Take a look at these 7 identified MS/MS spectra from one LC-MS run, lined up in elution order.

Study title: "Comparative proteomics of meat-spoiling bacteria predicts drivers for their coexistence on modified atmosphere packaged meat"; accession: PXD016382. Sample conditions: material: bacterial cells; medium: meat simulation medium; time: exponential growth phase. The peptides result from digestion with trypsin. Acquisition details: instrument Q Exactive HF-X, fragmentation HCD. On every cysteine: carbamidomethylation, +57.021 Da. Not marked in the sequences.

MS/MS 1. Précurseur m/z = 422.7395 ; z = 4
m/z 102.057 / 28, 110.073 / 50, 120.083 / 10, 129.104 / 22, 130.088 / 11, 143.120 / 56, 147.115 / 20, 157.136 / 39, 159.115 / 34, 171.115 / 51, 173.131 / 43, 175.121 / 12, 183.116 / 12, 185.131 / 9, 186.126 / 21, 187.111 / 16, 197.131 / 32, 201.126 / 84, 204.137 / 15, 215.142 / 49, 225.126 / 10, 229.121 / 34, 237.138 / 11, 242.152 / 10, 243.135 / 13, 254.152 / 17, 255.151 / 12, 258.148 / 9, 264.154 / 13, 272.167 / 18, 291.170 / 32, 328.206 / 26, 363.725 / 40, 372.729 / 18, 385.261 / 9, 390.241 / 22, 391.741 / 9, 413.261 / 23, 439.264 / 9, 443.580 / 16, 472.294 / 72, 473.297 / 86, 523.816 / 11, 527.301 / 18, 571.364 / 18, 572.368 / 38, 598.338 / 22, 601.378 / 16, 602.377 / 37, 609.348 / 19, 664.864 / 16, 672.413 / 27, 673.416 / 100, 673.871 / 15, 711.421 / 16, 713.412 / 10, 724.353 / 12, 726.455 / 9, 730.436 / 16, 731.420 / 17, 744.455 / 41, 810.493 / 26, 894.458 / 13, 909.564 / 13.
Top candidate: VELENGHVVLAHVSGK, 0.99
Theoretical neutral mass: 1686.9053 Da | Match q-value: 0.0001
Peak annotations:
m/z 102.057 / 28 imm. E, 110.073 / 50 imm. H, 120.083 / 10 ?, 129.104 / 22 y1-H2O+, 130.088 / 11 y1-NH3+, 143.120 / 56 ?, 147.115 / 20 y1+, 157.136 / 39 ?, 159.115 / 34 ?, 171.115 / 51 ?, 173.131 / 43 ?, 175.121 / 12 ?, 183.116 / 12 ?, 185.131 / 9 ?, 186.126 / 21 y2-H2O+, 187.111 / 16 y2-NH3+, 197.131 / 32 ?, 201.126 / 84 a2+, 204.137 / 15 y2+, 215.142 / 49 ?, 225.126 / 10 ?, 229.121 / 34 b2+, 237.138 / 11 ?, 242.152 / 10 ?, 243.135 / 13 ?, 254.152 / 17 ?, 255.151 / 12 y5-H2O++, 258.148 / 9 ?, 264.154 / 13 y5++, 272.167 / 18 ?, 291.170 / 32 y3+, 328.206 / 26 ?, 363.725 / 40 ?, 372.729 / 18 ?, 385.261 / 9 ?, 390.241 / 22 y4+, 391.741 / 9 ?, 413.261 / 23 ?, 439.264 / 9 ?, 443.580 / 16 ?, 472.294 / 72 ?, 473.297 / 86 ?, 523.816 / 11 y10++, 527.301 / 18 y5+, 571.364 / 18 ?, 572.368 / 38 ?, 598.338 / 22 y6+, 601.378 / 16 ?, 602.377 / 37 ?, 609.348 / 19 y12++, 664.864 / 16 y13-H2O++, 672.413 / 27 ?, 673.416 / 100 ?, 673.871 / 15 y13++, 711.421 / 16 y7+, 713.412 / 10 ?, 724.353 / 12 ?, 726.455 / 9 ?, 730.436 / 16 ?, 731.420 / 17 ?, 744.455 / 41 ?, 810.493 / 26 y8+, 894.458 / 13 ?, 909.564 / 13 y9+.
Probable second peptide in the scan: VATVSLPR (2+, m/z 421.76): b2+ 171.115, y1+ 175.121, y3+ 385.261, y4+ 472.294, y5+ 571.364, y6+ 672.413

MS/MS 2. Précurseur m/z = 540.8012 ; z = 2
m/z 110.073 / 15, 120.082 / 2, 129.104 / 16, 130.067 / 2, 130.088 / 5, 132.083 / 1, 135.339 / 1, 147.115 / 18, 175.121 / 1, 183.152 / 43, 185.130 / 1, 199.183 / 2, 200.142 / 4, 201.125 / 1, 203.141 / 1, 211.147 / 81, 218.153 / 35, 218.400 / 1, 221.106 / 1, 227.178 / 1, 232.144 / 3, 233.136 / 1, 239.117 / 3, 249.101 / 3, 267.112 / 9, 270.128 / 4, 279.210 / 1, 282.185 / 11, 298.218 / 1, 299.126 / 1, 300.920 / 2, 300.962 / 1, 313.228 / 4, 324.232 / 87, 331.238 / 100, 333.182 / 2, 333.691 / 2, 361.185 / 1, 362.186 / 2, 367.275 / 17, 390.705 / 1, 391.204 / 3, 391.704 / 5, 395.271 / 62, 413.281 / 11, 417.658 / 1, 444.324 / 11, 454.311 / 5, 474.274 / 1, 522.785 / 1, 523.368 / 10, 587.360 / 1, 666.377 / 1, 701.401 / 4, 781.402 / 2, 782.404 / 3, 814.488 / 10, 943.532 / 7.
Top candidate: HEINLLEGR, 0.90
Theoretical neutral mass: 1079.5724 Da | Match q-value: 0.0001
Peak annotations:
m/z 110.073 / 15 imm. H, 120.082 / 2 ?, 129.104 / 16 ?, 130.067 / 2 ?, 130.088 / 5 ?, 132.083 / 1 ?, 135.339 / 1 ?, 147.115 / 18 ?, 175.121 / 1 y1+, 183.152 / 43 ?, 185.130 / 1 ?, 199.183 / 2 ?, 200.142 / 4 ?, 201.125 / 1 ?, 203.141 / 1 ?, 211.147 / 81 ?, 218.153 / 35 ?, 218.400 / 1 ?, 221.106 / 1 ?, 227.178 / 1 ?, 232.144 / 3 y2+, 233.136 / 1 ?, 239.117 / 3 a2+, 249.101 / 3 b2-H2O+, 267.112 / 9 b2+, 270.128 / 4 ?, 279.210 / 1 ?, 282.185 / 11 ?, 298.218 / 1 ?, 299.126 / 1 ?, 300.920 / 2 ?, 300.962 / 1 ?, 313.228 / 4 ?, 324.232 / 87 ?, 331.238 / 100 ?, 333.182 / 2 ?, 333.691 / 2 ?, 361.185 / 1 y3+, 362.186 / 2 b3-H2O+, 367.275 / 17 ?, 390.705 / 1 ?, 391.204 / 3 ?, 391.704 / 5 ?, 395.271 / 62 ?, 413.281 / 11 ?, 417.658 / 1 ?, 444.324 / 11 ?, 454.311 / 5 ?, 474.274 / 1 y4+, 522.785 / 1 ?, 523.368 / 10 ?, 587.360 / 1 y5+, 666.377 / 1 ?, 701.401 / 4 y6+, 781.402 / 2 ?, 782.404 / 3 ?, 814.488 / 10 y7+, 943.532 / 7 y8+.

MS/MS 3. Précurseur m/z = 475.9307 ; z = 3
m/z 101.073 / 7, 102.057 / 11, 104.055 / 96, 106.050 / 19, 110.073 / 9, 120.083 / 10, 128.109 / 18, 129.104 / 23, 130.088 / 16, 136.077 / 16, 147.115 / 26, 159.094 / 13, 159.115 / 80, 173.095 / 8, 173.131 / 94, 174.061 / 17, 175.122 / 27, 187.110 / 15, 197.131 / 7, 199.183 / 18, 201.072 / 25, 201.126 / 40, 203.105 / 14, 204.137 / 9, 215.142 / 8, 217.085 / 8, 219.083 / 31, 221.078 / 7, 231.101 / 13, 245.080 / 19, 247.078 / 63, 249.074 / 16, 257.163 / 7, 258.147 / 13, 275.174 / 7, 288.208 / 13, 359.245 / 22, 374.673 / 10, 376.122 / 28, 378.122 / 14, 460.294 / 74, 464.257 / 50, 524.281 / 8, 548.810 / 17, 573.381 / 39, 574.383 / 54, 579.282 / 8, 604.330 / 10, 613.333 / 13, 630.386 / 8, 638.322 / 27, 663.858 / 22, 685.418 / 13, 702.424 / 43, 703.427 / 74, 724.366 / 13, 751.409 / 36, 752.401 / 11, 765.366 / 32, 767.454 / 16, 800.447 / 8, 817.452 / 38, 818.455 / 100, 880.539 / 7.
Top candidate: VTESELHELIQK, 0.99
Theoretical neutral mass: 1424.7511 Da | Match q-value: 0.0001
Peak annotations:
m/z 101.073 / 7 imm. Q, 102.057 / 11 imm. E, 104.055 / 96 ?, 106.050 / 19 ?, 110.073 / 9 imm. H, 120.083 / 10 ?, 128.109 / 18 ?, 129.104 / 23 y1-H2O+, 130.088 / 16 y1-NH3+, 136.077 / 16 ?, 147.115 / 26 y1+, 159.094 / 13 ?, 159.115 / 80 ?, 173.095 / 8 ?, 173.131 / 94 a2+, 174.061 / 17 ?, 175.122 / 27 ?, 187.110 / 15 ?, 197.131 / 7 ?, 199.183 / 18 ?, 201.072 / 25 ?, 201.126 / 40 b2+, 203.105 / 14 ?, 204.137 / 9 ?, 215.142 / 8 ?, 217.085 / 8 ?, 219.083 / 31 ?, 221.078 / 7 ?, 231.101 / 13 ?, 245.080 / 19 ?, 247.078 / 63 ?, 249.074 / 16 ?, 257.163 / 7 y2-H2O+, 258.147 / 13 y2-NH3+, 275.174 / 7 y2+, 288.208 / 13 ?, 359.245 / 22 ?, 374.673 / 10 ?, 376.122 / 28 ?, 378.122 / 14 ?, 460.294 / 74 ?, 464.257 / 50 ?, 524.281 / 8 ?, 548.810 / 17 y9++, 573.381 / 39 ?, 574.383 / 54 ?, 579.282 / 8 ?, 604.330 / 10 y10-H2O++, 613.333 / 13 y10++, 630.386 / 8 y5+, 638.322 / 27 ?, 663.858 / 22 y11++, 685.418 / 13 ?, 702.424 / 43 ?, 703.427 / 74 ?, 724.366 / 13 ?, 751.409 / 36 ?, 752.401 / 11 ?, 765.366 / 32 ?, 767.454 / 16 y6+, 800.447 / 8 ?, 817.452 / 38 ?, 818.455 / 100 ?, 880.539 / 7 y7+.

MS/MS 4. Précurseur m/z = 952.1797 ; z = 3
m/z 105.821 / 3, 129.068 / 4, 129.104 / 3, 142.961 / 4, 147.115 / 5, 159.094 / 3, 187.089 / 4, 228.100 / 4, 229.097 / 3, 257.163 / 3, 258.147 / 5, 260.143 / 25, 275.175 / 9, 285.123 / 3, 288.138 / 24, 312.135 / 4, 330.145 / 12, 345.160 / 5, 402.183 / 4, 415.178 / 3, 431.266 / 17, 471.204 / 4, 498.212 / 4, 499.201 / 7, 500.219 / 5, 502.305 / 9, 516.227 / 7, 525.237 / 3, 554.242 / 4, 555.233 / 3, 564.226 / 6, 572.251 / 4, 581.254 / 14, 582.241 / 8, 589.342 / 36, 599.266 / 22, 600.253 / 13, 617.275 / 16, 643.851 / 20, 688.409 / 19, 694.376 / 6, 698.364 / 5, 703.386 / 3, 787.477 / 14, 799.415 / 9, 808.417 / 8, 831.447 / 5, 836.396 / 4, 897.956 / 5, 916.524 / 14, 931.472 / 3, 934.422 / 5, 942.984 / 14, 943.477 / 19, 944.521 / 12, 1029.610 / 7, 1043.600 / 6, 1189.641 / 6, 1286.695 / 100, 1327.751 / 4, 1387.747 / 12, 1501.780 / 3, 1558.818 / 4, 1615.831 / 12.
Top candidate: [Gln->pyro-Glu]-QGNELIISHGNGPQVGNLVLQQQAAASK, 0.90
Theoretical neutral mass: 2853.4733 Da | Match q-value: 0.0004
Peak annotations:
m/z 105.821 / 3 ?, 129.068 / 4 ?, 129.104 / 3 y1-H2O+, 142.961 / 4 ?, 147.115 / 5 y1+, 159.094 / 3 ?, 187.089 / 4 ?, 228.100 / 4 ?, 229.097 / 3 int GNG, 257.163 / 3 ?, 258.147 / 5 ?, 260.143 / 25 ?, 275.175 / 9 ?, 285.123 / 3 ?, 288.138 / 24 ?, 312.135 / 4 ?, 330.145 / 12 ?, 345.160 / 5 ?, 402.183 / 4 ?, 415.178 / 3 ?, 431.266 / 17 ?, 471.204 / 4 ?, 498.212 / 4 ?, 499.201 / 7 ?, 500.219 / 5 ?, 502.305 / 9 ?, 516.227 / 7 ?, 525.237 / 3 b5+, 554.242 / 4 ?, 555.233 / 3 ?, 564.226 / 6 ?, 572.251 / 4 ?, 581.254 / 14 ?, 582.241 / 8 ?, 589.342 / 36 ?, 599.266 / 22 ?, 600.253 / 13 ?, 617.275 / 16 ?, 643.851 / 20 ?, 688.409 / 19 ?, 694.376 / 6 ?, 698.364 / 5 ?, 703.386 / 3 y7+, 787.477 / 14 ?, 799.415 / 9 ?, 808.417 / 8 ?, 831.447 / 5 y8+, 836.396 / 4 ?, 897.956 / 5 b18-NH3++, 916.524 / 14 ?, 931.472 / 3 ?, 934.422 / 5 ?, 942.984 / 14 ?, 943.477 / 19 ?, 944.521 / 12 y9+, 1029.610 / 7 ?, 1043.600 / 6 y10+, 1189.641 / 6 ?, 1286.695 / 100 y25++, 1327.751 / 4 y13+, 1387.747 / 12 ?, 1501.780 / 3 ?, 1558.818 / 4 ?, 1615.831 / 12 ?.

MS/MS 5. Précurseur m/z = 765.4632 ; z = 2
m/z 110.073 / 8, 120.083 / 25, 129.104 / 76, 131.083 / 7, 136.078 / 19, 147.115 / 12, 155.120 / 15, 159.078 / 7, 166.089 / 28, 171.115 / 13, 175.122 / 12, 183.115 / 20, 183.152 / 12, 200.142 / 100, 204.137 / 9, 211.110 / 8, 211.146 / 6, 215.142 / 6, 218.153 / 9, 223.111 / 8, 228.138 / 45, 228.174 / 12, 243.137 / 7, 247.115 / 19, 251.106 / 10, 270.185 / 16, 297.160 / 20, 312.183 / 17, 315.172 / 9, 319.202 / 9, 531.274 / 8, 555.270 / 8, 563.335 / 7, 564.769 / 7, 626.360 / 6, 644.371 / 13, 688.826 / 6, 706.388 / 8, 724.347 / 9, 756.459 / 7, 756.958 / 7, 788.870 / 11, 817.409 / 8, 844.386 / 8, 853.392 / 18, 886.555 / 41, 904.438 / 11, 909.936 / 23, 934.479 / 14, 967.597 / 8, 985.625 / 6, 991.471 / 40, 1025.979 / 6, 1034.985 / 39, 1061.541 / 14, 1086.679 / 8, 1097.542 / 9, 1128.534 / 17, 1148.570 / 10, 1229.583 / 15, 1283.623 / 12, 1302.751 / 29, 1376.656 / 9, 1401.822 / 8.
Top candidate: KVSETVPIIMLTAK, 0.99
Theoretical neutral mass: 1528.8899 Da | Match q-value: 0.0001
Peak annotations:
m/z 110.073 / 8 ?, 120.083 / 25 ?, 129.104 / 76 y1-H2O+, 131.083 / 7 ?, 136.078 / 19 ?, 147.115 / 12 y1+, 155.120 / 15 ?, 159.078 / 7 ?, 166.089 / 28 ?, 171.115 / 13 ?, 175.122 / 12 ?, 183.115 / 20 ?, 183.152 / 12 ?, 200.142 / 100 y2-H2O+, 204.137 / 9 ?, 211.110 / 8 ?, 211.146 / 6 b2-NH3+, 215.142 / 6 ?, 218.153 / 9 y2+, 223.111 / 8 ?, 228.138 / 45 ?, 228.174 / 12 b2+, 243.137 / 7 ?, 247.115 / 19 ?, 251.106 / 10 ?, 270.185 / 16 ?, 297.160 / 20 ?, 312.183 / 17 ?, 315.172 / 9 ?, 319.202 / 9 y3+, 531.274 / 8 ?, 555.270 / 8 ?, 563.335 / 7 y5+, 564.769 / 7 ?, 626.360 / 6 b6-H2O+, 644.371 / 13 b6+, 688.826 / 6 ?, 706.388 / 8 ?, 724.347 / 9 ?, 756.459 / 7 precursor-H2O++, 756.958 / 7 precursor-H2O++ 13C, 788.870 / 11 ?, 817.409 / 8 ?, 844.386 / 8 ?, 853.392 / 18 ?, 886.555 / 41 y8+, 904.438 / 11 ?, 909.936 / 23 ?, 934.479 / 14 ?, 967.597 / 8 b9+, 985.625 / 6 y9+, 991.471 / 40 ?, 1025.979 / 6 ?, 1034.985 / 39 ?, 1061.541 / 14 ?, 1086.679 / 8 y10+, 1097.542 / 9 ?, 1128.534 / 17 ?, 1148.570 / 10 ?, 1229.583 / 15 ?, 1283.623 / 12 ?, 1302.751 / 29 y12+, 1376.656 / 9 ?, 1401.822 / 8 y13+.
Probable second peptide in the scan: NLSYLEEAFTHSSYVNEHR (3+, m/z 766.04): y1+ 175.122, b2+ 228.138, y2+ 312.183, b3+ 315.172, y4+ 555.270, y6+ 817.409, y7+ 904.438, y8+ 991.471, y9+ 1128.534, y10+ 1229.583, y11+ 1376.656

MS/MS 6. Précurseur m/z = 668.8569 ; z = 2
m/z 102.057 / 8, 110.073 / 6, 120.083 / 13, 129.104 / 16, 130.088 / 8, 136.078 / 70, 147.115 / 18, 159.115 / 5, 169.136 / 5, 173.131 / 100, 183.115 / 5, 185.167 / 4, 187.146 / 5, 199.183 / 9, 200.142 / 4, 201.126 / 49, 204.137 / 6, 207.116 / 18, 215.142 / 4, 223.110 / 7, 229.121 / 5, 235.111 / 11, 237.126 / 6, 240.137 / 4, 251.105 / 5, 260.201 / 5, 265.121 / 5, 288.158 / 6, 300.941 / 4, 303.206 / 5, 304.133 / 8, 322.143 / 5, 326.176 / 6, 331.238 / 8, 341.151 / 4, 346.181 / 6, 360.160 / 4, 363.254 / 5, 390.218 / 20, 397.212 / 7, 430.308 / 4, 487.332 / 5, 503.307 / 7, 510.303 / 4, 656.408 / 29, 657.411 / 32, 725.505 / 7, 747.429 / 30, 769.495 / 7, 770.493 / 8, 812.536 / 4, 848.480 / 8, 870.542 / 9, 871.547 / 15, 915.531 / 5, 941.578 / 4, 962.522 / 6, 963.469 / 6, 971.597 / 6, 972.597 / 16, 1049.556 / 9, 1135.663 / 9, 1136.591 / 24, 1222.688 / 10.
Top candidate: SLSSNTPFIGWK, 0.99
Theoretical neutral mass: 1335.6823 Da | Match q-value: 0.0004
Peak annotations:
m/z 102.057 / 8 ?, 110.073 / 6 ?, 120.083 / 13 imm. F, 129.104 / 16 y1-H2O+, 130.088 / 8 y1-NH3+, 136.078 / 70 ?, 147.115 / 18 y1+, 159.115 / 5 ?, 169.136 / 5 ?, 173.131 / 100 a2+, 183.115 / 5 b2-H2O+, 185.167 / 4 ?, 187.146 / 5 ?, 199.183 / 9 ?, 200.142 / 4 ?, 201.126 / 49 b2+, 204.137 / 6 ?, 207.116 / 18 ?, 215.142 / 4 ?, 223.110 / 7 ?, 229.121 / 5 ?, 235.111 / 11 ?, 237.126 / 6 ?, 240.137 / 4 ?, 251.105 / 5 ?, 260.201 / 5 ?, 265.121 / 5 ?, 288.158 / 6 b3+, 300.941 / 4 ?, 303.206 / 5 ?, 304.133 / 8 ?, 322.143 / 5 ?, 326.176 / 6 ?, 331.238 / 8 ?, 341.151 / 4 ?, 346.181 / 6 int TPF, 360.160 / 4 ?, 363.254 / 5 ?, 390.218 / 20 y3+, 397.212 / 7 ?, 430.308 / 4 ?, 487.332 / 5 ?, 503.307 / 7 y4+, 510.303 / 4 ?, 656.408 / 29 ?, 657.411 / 32 ?, 725.505 / 7 ?, 747.429 / 30 y6+, 769.495 / 7 ?, 770.493 / 8 ?, 812.536 / 4 ?, 848.480 / 8 y7+, 870.542 / 9 ?, 871.547 / 15 ?, 915.531 / 5 ?, 941.578 / 4 ?, 962.522 / 6 y8+, 963.469 / 6 ?, 971.597 / 6 ?, 972.597 / 16 ?, 1049.556 / 9 y9+, 1135.663 / 9 ?, 1136.591 / 24 y10+, 1222.688 / 10 ?.
Probable second peptide in the scan: ISYTTLPEVALK (2+, m/z 667.89): y2+ 260.201, y3+ 331.238, y4+ 430.308, y6+ 656.408, y7+ 769.495, y8+ 870.542

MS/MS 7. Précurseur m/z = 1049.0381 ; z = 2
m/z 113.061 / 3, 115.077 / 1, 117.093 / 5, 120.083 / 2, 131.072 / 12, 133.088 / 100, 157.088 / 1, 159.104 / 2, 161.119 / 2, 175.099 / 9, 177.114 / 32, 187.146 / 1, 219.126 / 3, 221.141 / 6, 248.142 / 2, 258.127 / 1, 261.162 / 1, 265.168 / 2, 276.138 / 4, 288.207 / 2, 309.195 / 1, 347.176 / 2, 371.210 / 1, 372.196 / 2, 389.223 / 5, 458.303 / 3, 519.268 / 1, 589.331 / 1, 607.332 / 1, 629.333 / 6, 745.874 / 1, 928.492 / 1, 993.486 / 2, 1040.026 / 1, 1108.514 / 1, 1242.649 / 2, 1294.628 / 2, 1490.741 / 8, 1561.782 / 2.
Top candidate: QFLFAPVSVDGESMMPTLK, 0.90
Theoretical neutral mass: 2096.0322 Da | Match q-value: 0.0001
Peak annotations:
m/z 113.061 / 3 ?, 115.077 / 1 ?, 117.093 / 5 ?, 120.083 / 2 imm. F, 131.072 / 12 ?, 133.088 / 100 ?, 157.088 / 1 ?, 159.104 / 2 ?, 161.119 / 2 ?, 175.099 / 9 ?, 177.114 / 32 ?, 187.146 / 1 ?, 219.126 / 3 ?, 221.141 / 6 ?, 248.142 / 2 a2+, 258.127 / 1 b2-H2O+, 261.162 / 1 ?, 265.168 / 2 ?, 276.138 / 4 b2+, 288.207 / 2 ?, 309.195 / 1 ?, 347.176 / 2 ?, 371.210 / 1 b3-H2O+, 372.196 / 2 b3-NH3+, 389.223 / 5 b3+, 458.303 / 3 y4+, 519.268 / 1 b4-NH3+, 589.331 / 1 ?, 607.332 / 1 b5+, 629.333 / 6 ?, 745.874 / 1 y14++, 928.492 / 1 ?, 993.486 / 2 y9+, 1040.026 / 1 precursor-H2O++, 1108.514 / 1 y10+, 1242.649 / 2 ?, 1294.628 / 2 y12+, 1490.741 / 8 y14+, 1561.782 / 2 y15+.